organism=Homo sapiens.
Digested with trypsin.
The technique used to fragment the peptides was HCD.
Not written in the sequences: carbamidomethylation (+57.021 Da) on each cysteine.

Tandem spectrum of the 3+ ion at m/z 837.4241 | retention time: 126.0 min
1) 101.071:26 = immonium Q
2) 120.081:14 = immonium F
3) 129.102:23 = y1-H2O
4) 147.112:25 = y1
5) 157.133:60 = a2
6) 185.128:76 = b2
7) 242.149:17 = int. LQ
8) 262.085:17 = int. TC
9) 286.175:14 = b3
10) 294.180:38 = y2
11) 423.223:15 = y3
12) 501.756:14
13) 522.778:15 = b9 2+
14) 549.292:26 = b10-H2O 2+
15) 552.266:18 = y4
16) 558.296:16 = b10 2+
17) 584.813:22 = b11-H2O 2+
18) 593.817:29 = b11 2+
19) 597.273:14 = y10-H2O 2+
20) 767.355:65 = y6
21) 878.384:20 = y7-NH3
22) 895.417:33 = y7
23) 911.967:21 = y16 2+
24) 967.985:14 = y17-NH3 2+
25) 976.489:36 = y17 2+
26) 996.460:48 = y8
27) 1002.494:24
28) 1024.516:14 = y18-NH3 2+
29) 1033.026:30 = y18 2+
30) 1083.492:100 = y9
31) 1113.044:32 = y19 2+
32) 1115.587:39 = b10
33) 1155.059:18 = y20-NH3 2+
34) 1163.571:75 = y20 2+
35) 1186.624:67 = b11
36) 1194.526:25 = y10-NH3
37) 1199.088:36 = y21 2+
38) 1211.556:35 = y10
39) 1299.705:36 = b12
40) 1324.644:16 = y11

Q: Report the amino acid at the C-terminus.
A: Residue: lysine (K).

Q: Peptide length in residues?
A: 22 residues long.

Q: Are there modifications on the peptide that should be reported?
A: No reportable modification.

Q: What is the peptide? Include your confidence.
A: IATCLELRSAALQSTQSQEEFK - high, 99%

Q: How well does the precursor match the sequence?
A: The calculated m/z is 837.4234, so the error is +0.9 ppm.

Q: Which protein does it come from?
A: Axin interactor, dorsalization-associated protein (AIDA, Q96BJ3), residues 66 to 87.